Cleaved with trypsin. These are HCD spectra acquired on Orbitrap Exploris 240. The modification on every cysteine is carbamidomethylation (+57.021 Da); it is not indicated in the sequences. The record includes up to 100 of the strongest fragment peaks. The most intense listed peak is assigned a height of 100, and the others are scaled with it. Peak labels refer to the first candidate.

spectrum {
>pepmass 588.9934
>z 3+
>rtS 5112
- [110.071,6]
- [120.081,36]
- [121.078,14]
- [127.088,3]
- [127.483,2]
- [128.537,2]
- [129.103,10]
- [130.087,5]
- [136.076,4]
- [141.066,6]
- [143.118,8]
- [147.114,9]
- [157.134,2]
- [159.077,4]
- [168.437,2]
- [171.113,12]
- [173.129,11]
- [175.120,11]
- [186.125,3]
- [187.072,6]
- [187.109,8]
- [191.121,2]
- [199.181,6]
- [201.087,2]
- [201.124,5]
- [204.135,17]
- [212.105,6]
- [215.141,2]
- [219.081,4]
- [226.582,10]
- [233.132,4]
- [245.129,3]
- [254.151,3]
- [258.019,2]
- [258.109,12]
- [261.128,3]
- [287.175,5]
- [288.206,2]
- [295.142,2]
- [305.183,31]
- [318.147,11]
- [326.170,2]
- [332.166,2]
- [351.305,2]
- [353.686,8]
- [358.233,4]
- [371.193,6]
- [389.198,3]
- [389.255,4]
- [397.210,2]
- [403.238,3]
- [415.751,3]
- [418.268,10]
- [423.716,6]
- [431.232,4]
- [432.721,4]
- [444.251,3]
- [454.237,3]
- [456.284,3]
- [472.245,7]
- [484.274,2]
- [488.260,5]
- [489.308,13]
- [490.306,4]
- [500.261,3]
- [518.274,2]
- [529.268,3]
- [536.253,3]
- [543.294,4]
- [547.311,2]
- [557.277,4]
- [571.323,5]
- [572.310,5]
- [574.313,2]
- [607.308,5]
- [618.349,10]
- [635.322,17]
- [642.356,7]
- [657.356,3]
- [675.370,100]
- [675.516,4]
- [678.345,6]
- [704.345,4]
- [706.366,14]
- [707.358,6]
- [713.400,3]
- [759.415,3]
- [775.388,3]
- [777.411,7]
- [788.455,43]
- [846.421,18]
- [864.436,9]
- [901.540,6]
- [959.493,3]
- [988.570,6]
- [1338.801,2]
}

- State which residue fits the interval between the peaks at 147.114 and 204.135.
  The separation is 57.021, consistent with glycine (G) at residue mass 57.021.

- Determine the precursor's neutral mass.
  M = (m/z − 1.00728) × 3 = 1763.958 Da.

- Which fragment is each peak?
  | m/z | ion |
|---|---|
| 147.114 | y1 |
| 204.135 | y2 |
| 305.183 | y3 |
| 418.268 | y4 |
| 489.308 | y5 |
| 618.349 | y6 |
| 675.370 | y7 |
| 788.455 | y8 |
| 901.540 | y9 |
| 988.570 | y10 |
| 171.113 | b2 |
| 318.147 | b3 |
| 431.232 | b4 |
| 488.260 | b5 |
| 635.322 | b6 |
| 706.366 | b7 |
| 777.411 | b8 |
| 864.436 | b9 |
| 129.103 | y1-H2O |
| 130.087 | y1-NH3 |
| 186.125 | y2-H2O |
| 187.109 | y2-NH3 |
| 287.175 | y3-H2O |
| 201.124 | y4-NH3²⁺ |
| 657.356 | y7-H2O |
| 254.151 | b3-CH4SO |
| 571.323 | b6-CH4SO |
| 713.400 | b8-CH4SO |
| 846.421 | b9-H2O |
| 959.493 | b10-H2O |
| 143.118 | a2 |
| 403.238 | a4 |
| 141.066 | AS-H2O internal |
| 159.077 | AS internal |
| 187.072 | GE internal |
| 201.087 | EA internal |
| 215.141 | LT internal |
| 219.081 | AM(ox) internal |
| 233.132 | M(ox)I-CO internal |
| 258.109 | GEA internal |
| 261.128 | M(ox)I internal |
| 332.166 | AM(ox)I internal |
| 371.193 | LGEA internal |
| 120.081 | immonium F |

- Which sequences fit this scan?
  VAM(ox)IGFAASLLGEALTGK
Confidence: 99%
Runners-up: none

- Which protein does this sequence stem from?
  Photosystem II 22 kDa protein, chloroplastic (PSBS, Q9XF91), residues 96 to 113; number of other genes with the same peptide: 2.

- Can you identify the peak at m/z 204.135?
  Peak at m/z 204.135, assigned y2: the last 2 residues (GK), charge 1+.

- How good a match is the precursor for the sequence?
  The error is +5.2 ppm relative to the theoretical m/z of 588.9903.